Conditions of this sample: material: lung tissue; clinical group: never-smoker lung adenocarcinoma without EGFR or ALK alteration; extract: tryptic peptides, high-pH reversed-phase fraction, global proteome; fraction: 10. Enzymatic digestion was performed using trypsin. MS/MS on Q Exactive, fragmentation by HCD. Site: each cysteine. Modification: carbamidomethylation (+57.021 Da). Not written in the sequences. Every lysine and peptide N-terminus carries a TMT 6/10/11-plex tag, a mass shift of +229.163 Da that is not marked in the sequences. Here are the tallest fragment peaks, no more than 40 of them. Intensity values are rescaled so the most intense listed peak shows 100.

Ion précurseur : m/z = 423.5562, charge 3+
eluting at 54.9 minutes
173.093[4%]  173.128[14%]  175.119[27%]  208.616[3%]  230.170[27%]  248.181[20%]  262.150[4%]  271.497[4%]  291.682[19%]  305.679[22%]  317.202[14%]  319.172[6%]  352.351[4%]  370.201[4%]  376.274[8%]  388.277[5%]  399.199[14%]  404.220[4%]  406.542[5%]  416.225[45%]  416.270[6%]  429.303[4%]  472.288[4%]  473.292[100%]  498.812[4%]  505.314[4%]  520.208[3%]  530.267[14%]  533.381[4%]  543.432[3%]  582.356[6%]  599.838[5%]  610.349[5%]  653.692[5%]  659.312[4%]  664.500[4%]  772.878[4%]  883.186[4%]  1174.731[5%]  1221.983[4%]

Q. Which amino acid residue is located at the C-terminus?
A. The residue is arginine (R).

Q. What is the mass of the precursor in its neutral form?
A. 1267.647 Da. Working: subtract the proton mass 1.00728 from the m/z, then multiply by 3.

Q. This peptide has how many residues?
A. 10 residues long.

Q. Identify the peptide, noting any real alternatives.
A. SVGHENPGSR [99%]

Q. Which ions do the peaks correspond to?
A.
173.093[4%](unknown)  173.128[14%](unknown)  175.119[27%](y1)  208.616[3%](y4 2+)  230.170[27%](cleaved tag)  248.181[20%](unknown)  262.150[4%](y2)  271.497[4%](unknown)  291.682[19%](unknown)  305.679[22%](b4 2+)  317.202[14%](b1)  319.172[6%](y3)  352.351[4%](unknown)  370.201[4%](b5 2+)  376.274[8%](unknown)  388.277[5%](a2)  399.199[14%](y4-NH3)  404.220[4%](unknown)  406.542[5%](unknown)  416.225[45%](y4)  416.270[6%](b2)  429.303[4%](unknown)  472.288[4%](unknown)  473.292[100%](b3)  498.812[4%](unknown)  505.314[4%](unknown)  520.208[3%](unknown)  530.267[14%](y5)  533.381[4%](unknown)  543.432[3%](unknown)  582.356[6%](a4)  599.838[5%](unknown)  610.349[5%](b4)  653.692[5%](unknown)  659.312[4%](y6)  664.500[4%](unknown)  772.878[4%](unknown)  883.186[4%](unknown)  1174.731[5%](unknown)  1221.983[4%](unknown)

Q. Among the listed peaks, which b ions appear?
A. b1, b2, b3, b4 and b5.

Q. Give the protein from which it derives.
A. Myeloid leukemia factor 1 (MLF1, P58340), residues 220 to 229.

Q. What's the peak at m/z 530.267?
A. The annotation at m/z 530.267 is y5, which stands for the last 5 residues (NPGSR), charge 1+.